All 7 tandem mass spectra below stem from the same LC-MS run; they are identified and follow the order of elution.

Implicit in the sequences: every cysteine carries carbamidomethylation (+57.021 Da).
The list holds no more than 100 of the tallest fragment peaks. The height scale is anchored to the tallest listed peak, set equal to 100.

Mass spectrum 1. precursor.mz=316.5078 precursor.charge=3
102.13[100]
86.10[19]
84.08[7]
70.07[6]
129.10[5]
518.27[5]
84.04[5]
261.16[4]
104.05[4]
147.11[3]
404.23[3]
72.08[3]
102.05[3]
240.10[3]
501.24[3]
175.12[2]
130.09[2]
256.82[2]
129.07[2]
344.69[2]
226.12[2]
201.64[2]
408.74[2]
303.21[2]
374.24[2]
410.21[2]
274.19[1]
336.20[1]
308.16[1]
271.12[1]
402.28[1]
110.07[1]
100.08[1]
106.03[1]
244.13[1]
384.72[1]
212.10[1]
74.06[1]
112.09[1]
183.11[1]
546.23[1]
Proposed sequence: MREEVRK
Estimated confidence: 0.90
Molecular formula: C38H70N14O12S | Calculated mass: 946.5018 Da
Explained peaks: 72.08 (imm(V)) | 74.06 (y_1 2+) | 84.04 (imm(E-H2O)) | 84.08 (imm(K-NH3)) | 102.05 (imm(E)) | 104.05 (imm(M)) | 112.09 (imm(R-NH3)) | 129.10 (y_1-H2O) | 130.09 (y_1-NH3) | 147.11 (y_1) | 201.64 (y_3 2+) | 271.12 (b_2-NH3) | 303.21 (y_2) | 402.28 (y_3) | 408.74 (y_6 2+) | 546.23 (b_4)

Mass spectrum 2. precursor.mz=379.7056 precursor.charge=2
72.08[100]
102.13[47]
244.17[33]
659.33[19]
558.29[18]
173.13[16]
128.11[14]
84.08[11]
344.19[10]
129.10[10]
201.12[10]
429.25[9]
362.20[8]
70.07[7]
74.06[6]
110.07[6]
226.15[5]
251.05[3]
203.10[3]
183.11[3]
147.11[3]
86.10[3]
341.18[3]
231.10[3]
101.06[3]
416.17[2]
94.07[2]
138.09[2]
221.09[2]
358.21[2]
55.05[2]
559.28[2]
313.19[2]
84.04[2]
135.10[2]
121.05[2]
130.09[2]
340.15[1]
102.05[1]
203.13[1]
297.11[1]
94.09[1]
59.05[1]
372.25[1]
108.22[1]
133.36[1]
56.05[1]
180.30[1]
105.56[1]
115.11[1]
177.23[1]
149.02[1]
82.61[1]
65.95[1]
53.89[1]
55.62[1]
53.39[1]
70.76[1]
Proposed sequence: VTEANPK
Estimated confidence: 0.99
Molecular formula: C32H55N9O12 | Calculated mass: 757.3970 Da
Explained peaks: 70.07 (imm(P)) | 72.08 (imm(V)) | 74.06 (imm(T)) | 84.04 (imm(E-H2O)) | 84.08 (imm(K-NH3)) | 102.05 (imm(E)) | 129.10 (y_1-H2O) | 130.09 (y_1-NH3) | 147.11 (y_1) | 173.13 (a_2) | 183.11 (b_2-H2O) | 201.12 (b_2) | 203.10 (TE-CO internal) | 226.15 (y_2-H2O) | 231.10 (TE internal) | 244.17 (y_2) | 341.18 (y_3-NH3) | 358.21 (y_3) | 429.25 (y_4) | 558.29 (y_5) | 659.33 (y_6)

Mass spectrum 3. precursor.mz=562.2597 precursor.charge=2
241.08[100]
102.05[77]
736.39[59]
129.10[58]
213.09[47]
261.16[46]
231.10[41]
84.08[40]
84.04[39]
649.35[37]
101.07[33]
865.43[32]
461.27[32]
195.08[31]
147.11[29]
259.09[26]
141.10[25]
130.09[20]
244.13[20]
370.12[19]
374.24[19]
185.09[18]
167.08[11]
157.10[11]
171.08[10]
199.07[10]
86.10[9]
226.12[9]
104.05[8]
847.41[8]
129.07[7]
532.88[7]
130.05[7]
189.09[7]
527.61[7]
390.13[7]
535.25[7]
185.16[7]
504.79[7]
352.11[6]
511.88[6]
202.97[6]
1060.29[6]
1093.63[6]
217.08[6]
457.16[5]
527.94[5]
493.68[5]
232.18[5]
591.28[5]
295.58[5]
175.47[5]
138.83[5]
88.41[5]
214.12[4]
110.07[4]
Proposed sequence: EEESSTSLNK
Estimated confidence: 0.99
Molecular formula: C44H74N12O22 | Calculated mass: 1122.5041 Da
Explained peaks: 84.04 (imm(E-H2O)) | 84.08 (imm(K-NH3)) | 86.10 (imm(L/I)) | 102.05 (a_1) | 129.10 (y_1-H2O) | 130.09 (y_1-NH3) | 147.11 (y_1) | 171.08 (ST-H2O internal) | 189.09 (ST internal) | 199.07 (ES-H2O internal) | 217.08 (ES internal) | 231.10 (a_2) | 241.08 (b_2-H2O) | 244.13 (y_2-NH3) | 259.09 (b_2) | 261.16 (y_2) | 370.12 (b_3-H2O) | 374.24 (y_3) | 457.16 (b_4-H2O) | 461.27 (y_4) | 649.35 (y_6) | 736.39 (y_7) | 847.41 (y_8-H2O) | 865.43 (y_8)

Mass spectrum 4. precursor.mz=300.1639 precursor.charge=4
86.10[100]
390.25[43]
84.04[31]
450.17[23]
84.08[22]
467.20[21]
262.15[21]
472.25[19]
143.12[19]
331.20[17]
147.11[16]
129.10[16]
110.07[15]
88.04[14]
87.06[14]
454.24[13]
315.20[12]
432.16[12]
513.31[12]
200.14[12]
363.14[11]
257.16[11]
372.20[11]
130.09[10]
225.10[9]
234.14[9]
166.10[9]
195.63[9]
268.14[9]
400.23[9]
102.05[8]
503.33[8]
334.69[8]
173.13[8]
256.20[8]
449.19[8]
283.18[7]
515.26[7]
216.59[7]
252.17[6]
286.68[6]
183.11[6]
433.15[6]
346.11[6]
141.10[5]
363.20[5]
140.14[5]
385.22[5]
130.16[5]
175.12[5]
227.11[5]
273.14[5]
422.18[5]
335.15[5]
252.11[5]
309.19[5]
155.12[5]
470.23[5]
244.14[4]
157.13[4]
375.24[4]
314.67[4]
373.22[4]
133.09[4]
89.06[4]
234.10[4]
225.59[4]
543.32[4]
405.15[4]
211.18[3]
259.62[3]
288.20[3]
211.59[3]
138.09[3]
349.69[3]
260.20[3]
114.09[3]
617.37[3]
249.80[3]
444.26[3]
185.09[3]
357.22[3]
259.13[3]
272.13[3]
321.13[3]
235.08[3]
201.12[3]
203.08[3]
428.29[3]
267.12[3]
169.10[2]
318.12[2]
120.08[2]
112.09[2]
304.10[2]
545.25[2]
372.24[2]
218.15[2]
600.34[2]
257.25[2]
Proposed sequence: ENHSINISRK
Estimated confidence: 0.90
Molecular formula: C49H84N18O17 | Calculated mass: 1196.6262 Da
Explained peaks: 84.04 (imm(E-H2O)) | 84.08 (imm(K-NH3)) | 86.10 (imm(L/I)) | 87.06 (imm(N)) | 102.05 (a_1) | 110.07 (imm(H)) | 112.09 (imm(R-NH3)) | 129.10 (y_1-H2O) | 130.09 (y_1-NH3) | 147.11 (y_1) | 195.63 (y_3 2+) | 225.59 (b_4-H2O 2+) | 252.17 (y_4 2+) | 309.19 (y_5 2+) | 357.22 (ISR internal) | 363.14 (b_3-H2O) | 373.22 (y_3-NH3) | 390.25 (y_3) | 450.17 (b_4-H2O) | 503.33 (y_4) | 600.34 (y_5-NH3) | 617.37 (y_5)

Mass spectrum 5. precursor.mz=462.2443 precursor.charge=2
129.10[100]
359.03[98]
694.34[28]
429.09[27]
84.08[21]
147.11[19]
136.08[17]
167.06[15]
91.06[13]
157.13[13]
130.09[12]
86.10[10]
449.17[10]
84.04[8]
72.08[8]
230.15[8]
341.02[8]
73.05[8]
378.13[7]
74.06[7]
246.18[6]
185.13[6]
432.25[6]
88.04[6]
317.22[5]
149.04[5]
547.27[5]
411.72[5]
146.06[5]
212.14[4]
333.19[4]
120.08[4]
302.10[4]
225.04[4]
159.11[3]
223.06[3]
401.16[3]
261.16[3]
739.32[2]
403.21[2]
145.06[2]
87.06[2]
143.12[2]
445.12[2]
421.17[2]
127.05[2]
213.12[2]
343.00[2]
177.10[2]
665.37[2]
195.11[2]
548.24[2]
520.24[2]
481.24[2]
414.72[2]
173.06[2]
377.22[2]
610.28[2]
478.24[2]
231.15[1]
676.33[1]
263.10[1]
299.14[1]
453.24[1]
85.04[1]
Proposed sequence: TKFDDAVK
Estimated confidence: 0.99
Molecular formula: C41H66N10O14 | Calculated mass: 922.4760 Da
Explained peaks: 72.08 (imm(V)) | 74.06 (a_1) | 84.08 (imm(K-NH3)) | 88.04 (imm(D)) | 120.08 (imm(F)) | 129.10 (y_1-H2O) | 130.09 (y_1-NH3) | 147.11 (y_1) | 212.14 (b_2-H2O) | 213.12 (b_2-NH3) | 230.15 (b_2) | 246.18 (y_2) | 302.10 (DDA internal) | 317.22 (y_3) | 377.22 (b_3) | 378.13 (FDD internal) | 403.21 (y_7-NH3 2+) | 411.72 (y_7 2+) | 432.25 (y_4) | 449.17 (FDDA internal) | 453.24 (prec-H2O 2+) | 547.27 (y_5) | 676.33 (y_6-H2O) | 694.34 (y_6)

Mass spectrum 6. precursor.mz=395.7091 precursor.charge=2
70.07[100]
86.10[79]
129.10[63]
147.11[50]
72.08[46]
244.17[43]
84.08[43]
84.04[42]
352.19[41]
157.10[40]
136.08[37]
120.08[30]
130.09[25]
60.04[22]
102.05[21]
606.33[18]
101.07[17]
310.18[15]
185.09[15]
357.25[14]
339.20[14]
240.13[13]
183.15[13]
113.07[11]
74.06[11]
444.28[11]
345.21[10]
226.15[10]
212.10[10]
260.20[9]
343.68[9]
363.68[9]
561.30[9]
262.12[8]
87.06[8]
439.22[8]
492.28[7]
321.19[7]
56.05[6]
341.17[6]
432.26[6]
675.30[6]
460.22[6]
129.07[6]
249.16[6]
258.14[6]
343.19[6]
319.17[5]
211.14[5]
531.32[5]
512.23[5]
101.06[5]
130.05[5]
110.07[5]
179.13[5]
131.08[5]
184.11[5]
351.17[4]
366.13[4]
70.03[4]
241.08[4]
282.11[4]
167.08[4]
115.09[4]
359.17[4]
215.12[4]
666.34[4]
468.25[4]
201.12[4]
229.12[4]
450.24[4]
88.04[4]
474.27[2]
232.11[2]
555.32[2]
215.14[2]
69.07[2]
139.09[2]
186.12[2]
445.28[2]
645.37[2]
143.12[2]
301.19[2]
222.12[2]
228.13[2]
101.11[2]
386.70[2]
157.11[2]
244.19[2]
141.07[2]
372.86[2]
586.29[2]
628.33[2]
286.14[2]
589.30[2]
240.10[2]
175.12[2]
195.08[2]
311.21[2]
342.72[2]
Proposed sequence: SPNFTPK
Estimated confidence: 0.99
Molecular formula: C36H55N9O11 | Calculated mass: 789.4021 Da
Explained peaks: 60.04 (a_1) | 70.07 (imm(P)) | 74.06 (imm(T)) | 84.08 (imm(K-NH3)) | 87.06 (imm(N)) | 101.11 (imm(K)) | 120.08 (imm(F)) | 129.10 (y_1-H2O) | 130.09 (y_1-NH3) | 147.11 (y_1) | 157.10 (a_2) | 167.08 (b_2-H2O) | 185.09 (b_2) | 226.15 (y_2-H2O) | 244.17 (y_2) | 282.11 (b_3-NH3) | 343.19 (y_6-H2O 2+) | 343.68 (y_6-NH3 2+) | 345.21 (y_3) | 352.19 (y_6 2+) | 359.17 (PNF internal) | 386.70 (prec-H2O 2+) | 460.22 (PNFT internal) | 474.27 (y_4-H2O) | 492.28 (y_4) | 589.30 (y_5-NH3) | 606.33 (y_5)

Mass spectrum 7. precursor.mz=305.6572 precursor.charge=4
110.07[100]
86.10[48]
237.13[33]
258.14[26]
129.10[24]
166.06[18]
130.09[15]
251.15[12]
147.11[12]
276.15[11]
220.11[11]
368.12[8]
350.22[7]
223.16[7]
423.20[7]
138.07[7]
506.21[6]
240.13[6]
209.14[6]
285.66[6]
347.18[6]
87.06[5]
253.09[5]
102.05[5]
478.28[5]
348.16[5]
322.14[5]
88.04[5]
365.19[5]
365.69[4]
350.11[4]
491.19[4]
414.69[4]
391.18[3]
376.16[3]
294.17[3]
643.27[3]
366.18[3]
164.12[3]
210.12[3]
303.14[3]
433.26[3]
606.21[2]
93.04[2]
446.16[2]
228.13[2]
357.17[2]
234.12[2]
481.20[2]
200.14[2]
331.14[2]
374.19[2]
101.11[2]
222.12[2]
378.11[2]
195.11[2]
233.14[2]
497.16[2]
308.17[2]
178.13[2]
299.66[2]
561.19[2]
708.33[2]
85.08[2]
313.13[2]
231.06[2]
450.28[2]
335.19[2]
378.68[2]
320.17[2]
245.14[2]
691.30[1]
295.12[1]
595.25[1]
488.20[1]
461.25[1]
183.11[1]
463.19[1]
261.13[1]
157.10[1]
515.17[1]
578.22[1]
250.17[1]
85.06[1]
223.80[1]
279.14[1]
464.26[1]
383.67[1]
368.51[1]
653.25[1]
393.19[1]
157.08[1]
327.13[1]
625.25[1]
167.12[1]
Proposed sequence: VHLNLHDDEK
Estimated confidence: 0.99
Molecular formula: C52H82N16O18 | Calculated mass: 1218.5993 Da
Explained peaks: 86.10 (imm(L/I)) | 87.06 (imm(N)) | 88.04 (imm(D)) | 101.11 (imm(K)) | 102.05 (imm(E)) | 110.07 (imm(H)) | 129.10 (y_1-H2O) | 130.09 (y_1-NH3) | 147.11 (y_1) | 200.14 (LN-CO internal) | 209.14 (a_2) | 223.16 (HL-CO internal) | 228.13 (LN internal) | 231.06 (DD internal) | 237.13 (b_2) | 251.15 (HL internal) | 253.09 (HD internal) | 258.14 (y_2-H2O) | 276.15 (y_2) | 313.13 (y_5-H2O 2+) | 322.14 (y_5 2+) | 350.22 (b_3) | 365.19 (HLN internal) | 368.12 (HDD internal) | 374.19 (y_9 3+) | 378.68 (y_6 2+) | 391.18 (y_3) | 464.26 (b_4) | 478.28 (HLNL internal) | 481.20 (LHDD internal) | 488.20 (y_4-H2O) | 497.16 (HDDE internal) | 506.21 (y_4) | 625.25 (y_5-H2O) | 643.27 (y_5)

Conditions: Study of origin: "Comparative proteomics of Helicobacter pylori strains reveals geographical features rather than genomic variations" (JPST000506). Peptides were produced with trypsin as the protease.